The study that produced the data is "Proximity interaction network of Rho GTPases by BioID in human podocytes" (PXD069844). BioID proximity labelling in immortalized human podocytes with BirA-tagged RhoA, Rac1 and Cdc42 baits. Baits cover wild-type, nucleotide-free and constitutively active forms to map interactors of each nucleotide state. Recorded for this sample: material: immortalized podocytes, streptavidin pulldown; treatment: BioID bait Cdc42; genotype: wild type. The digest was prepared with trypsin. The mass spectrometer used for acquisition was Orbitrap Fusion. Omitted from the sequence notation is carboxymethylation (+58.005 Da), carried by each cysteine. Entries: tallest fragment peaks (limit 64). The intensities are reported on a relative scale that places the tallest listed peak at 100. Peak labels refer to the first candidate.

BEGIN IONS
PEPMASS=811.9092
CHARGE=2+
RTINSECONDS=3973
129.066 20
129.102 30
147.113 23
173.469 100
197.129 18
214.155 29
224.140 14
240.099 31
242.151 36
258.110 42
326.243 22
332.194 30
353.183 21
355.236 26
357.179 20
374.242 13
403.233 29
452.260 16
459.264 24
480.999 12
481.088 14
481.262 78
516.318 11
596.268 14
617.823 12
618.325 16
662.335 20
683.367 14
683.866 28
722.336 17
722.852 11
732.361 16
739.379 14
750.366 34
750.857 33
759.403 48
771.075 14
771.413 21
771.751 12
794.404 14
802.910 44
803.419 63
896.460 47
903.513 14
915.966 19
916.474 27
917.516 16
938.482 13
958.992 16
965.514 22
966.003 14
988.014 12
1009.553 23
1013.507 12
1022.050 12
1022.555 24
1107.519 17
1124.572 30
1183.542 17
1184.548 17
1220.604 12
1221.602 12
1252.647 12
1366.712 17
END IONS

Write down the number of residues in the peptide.
It has 14 residues.

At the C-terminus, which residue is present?
Lysine, symbol K.

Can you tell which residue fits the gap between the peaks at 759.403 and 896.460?
It works out to 137.057, which fits histidine (H) (residue mass 137.059).

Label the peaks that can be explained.
y(1) 147.113
y(3) 332.194
y(4) 403.233
y(5) 516.318
y(7) 759.403
y(8) 896.460
y(9) 1009.553
y(10) 1124.572
y(11) 1252.647
y(12)++ 683.367
b(2) 258.110
b(9) 1107.519
b(10) 1220.604
y(1)-H2O 129.102
y(11)-H2O++ 617.823
b(2)-H2O 240.099
b(3)-H2O 353.183
b(5)-H2O 596.268
parent-H2O++ 802.910
parent-NH3++ 803.419
internal-IAG 242.151
internal-LQD 357.179
y(11)-H2O++ M+1 618.325
b(10) M+1 1221.602

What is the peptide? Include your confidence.
EQLQDLHDQIAGQK, 0.99

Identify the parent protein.
Golgin subfamily A member 5 (GOLGA5, Q8TBA6), residues 512 to 525.

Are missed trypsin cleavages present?
Zero missed sites.